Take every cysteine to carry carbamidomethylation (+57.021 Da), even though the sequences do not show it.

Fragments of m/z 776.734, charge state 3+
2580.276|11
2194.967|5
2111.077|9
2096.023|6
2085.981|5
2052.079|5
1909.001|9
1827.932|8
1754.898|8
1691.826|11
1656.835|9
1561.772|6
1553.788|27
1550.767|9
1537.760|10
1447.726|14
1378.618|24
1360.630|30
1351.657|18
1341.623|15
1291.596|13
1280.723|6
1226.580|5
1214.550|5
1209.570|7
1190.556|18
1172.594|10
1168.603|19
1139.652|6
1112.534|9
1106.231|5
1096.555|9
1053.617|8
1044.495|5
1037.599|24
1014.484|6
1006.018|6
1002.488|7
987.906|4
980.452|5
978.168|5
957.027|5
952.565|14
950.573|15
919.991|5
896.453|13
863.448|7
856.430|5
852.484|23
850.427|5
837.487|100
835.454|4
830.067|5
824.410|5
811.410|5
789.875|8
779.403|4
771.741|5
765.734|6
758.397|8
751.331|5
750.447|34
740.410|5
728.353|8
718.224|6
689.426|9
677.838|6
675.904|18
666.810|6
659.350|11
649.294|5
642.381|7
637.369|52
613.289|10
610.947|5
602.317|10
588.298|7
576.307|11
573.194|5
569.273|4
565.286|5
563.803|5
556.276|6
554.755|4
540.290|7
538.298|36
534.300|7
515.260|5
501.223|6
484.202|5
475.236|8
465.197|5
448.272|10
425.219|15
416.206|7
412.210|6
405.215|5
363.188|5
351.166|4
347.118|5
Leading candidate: EFSHLGKEDFTSLSLVLYSR
Confidence in the match: strong, 90%
Modified residues: none
Calculated monoisotopic mass: 2327.1798 Da
Protein: Vitamin D-binding protein (GC, P02774)
Species: Homo sapiens
Precursor neutral mass: 2327.180 Da
Order not fixed by the main ion series: E1-F2, S3-F10, Y18-R20
Assigned peaks: y(3) = 425.219, y(4) = 538.298, y(5) = 637.369, y(6) = 750.447, b(14)²⁺ = 789.875, y(7) = 837.487, y(8) = 950.573, y(9) = 1037.599, b(10) = 1190.556, b(11) = 1291.596, b(12)-H2O = 1360.630, b(12) = 1378.618, b(15) = 1691.826, y(18) = 2052.079

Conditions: The sample was taken from Homo sapiens. Enzyme: trypsin. MS used: maXis.